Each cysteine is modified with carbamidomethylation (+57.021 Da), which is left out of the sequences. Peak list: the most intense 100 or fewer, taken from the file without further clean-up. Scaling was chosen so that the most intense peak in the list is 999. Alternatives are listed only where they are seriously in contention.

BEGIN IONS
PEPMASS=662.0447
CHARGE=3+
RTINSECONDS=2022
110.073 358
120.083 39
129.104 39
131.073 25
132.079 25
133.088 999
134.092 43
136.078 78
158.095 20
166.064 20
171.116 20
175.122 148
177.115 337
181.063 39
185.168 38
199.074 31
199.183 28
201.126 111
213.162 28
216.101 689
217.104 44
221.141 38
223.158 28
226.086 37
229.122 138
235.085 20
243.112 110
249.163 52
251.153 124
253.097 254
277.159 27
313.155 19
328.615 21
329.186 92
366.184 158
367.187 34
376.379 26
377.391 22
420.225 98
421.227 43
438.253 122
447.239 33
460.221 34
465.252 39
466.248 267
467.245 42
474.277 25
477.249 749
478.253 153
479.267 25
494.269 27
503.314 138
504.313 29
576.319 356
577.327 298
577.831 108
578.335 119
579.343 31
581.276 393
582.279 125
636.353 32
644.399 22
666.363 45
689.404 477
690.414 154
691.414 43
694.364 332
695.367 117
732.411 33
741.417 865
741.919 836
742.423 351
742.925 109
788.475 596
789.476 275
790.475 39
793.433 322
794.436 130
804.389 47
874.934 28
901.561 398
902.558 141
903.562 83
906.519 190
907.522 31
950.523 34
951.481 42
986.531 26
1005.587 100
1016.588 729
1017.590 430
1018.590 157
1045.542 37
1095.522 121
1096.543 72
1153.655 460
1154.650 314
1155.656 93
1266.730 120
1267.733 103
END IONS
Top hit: KM(ox)DKAKIHDIVLVGGSTR, very strong, 99%
Mods: oxidation on M2; Formula: C85H150N26O26S; Calculated monoisotopic mass: 1983.0935 Da; Mass error: +9.4 ppm; Share of listed intensity explained: 42%; Cleavages seen: 10 of 17; Source protein: Heat shock 70 kDa protein 1-like (HSPA1L, P34931); Protein's organism: Homo sapiens; Measured neutral mass: 1983.112 Da; Stretches of unproven order: K1-K6, G15-T17
Marked peaks: {"110.073": "Imm-H", "158.095": "y1-NH3", "175.122": "y1", "366.184": "internal IHD", "367.187": "internal IHD iso1", "420.225": "y4", "421.227": "y4 iso1", "460.221": "y5-NH3", "465.252": "internal HDIV", "477.249": "y5", "478.253": "y5 iso1", "479.267": "internal IHDI", "576.319": "y6", "689.404": "y7", "690.414": "y7 iso1", "691.414": "y7 iso2", "788.475": "y8", "789.476": "y8 iso1", "790.475": "y8 iso2", "901.561": "y9", "902.558": "y9 iso1", "903.562": "y9 iso2", "1016.588": "y10", "1017.590": "y10 iso1", "1018.590": "y10 iso2", "1153.655": "y11", "1154.650": "y11 iso1", "1155.656": "y11 iso2", "1266.730": "y12", "1267.733": "y12 iso1"}

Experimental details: The sample material stems from Homo sapiens. Fragmented using HCD.